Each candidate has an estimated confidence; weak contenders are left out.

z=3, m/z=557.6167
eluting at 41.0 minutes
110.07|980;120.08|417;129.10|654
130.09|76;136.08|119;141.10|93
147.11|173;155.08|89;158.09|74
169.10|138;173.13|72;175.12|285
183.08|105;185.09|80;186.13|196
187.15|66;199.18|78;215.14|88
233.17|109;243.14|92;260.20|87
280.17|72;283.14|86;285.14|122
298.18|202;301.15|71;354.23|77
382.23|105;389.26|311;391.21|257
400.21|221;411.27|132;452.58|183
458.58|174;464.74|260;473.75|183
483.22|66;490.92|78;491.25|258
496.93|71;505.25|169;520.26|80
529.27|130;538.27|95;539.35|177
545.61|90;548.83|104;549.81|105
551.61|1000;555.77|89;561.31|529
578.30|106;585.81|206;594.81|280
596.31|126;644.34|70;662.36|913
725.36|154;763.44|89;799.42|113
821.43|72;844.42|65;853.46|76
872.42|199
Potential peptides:
1) [Gln->pyro-Glu]-QADGKIEFHTGDTLR (prob. 0.99)
Mods: cyclisation to pyroglutamate on the N-terminus; Calculated monoisotopic mass: 1669.8060 Da; Share of listed intensity explained: 69%; Bond coverage: 10 of 14; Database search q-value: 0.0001; Taxon: Leuconostoc gelidum; Observed mass: 1669.828 Da; Order not fixed by the main ion series: Q1-A2, G4-K5, G11-D12, T13-L14
Peak annotations:
  551.61 precursor-H2O+++
  110.07 Imm-H
  662.36 y6+
  561.31 y5+
  120.08 Imm-F
  389.26 y3+
  175.12 y1+
  594.81 y10++
  464.74 y8-H2O++
  391.21 y7-H2O++
  400.21 y7++
  585.81 y10-H2O++
  872.42 b8+
  186.13 y3-H2O++
  473.75 y8++
  458.58 y12+++
  505.25 b9++
  725.36 b7+
  529.27 y9-H2O++
  596.31 b6+
  285.14 int(FH)
  799.42 y7+
  578.30 b6-H2O+
  183.08 b2+
  538.27 y9++
  243.14 int(IE)
  155.08 a2+
  555.77 b10++
  215.14 int(TL)
  158.09 y1-NH3+
  301.15 int(DGK)
  496.93 y13+++
  644.34 y6-H2O+
  187.15 int(TL-CO)
  483.22 b5+

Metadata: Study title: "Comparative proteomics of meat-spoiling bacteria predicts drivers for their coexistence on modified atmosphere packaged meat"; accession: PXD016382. The sample: material: bacterial cells; medium: meat simulation medium; time: exponential growth phase. Enzyme: trypsin. Spectra were recorded on Q Exactive HF-X using HCD fragmentation.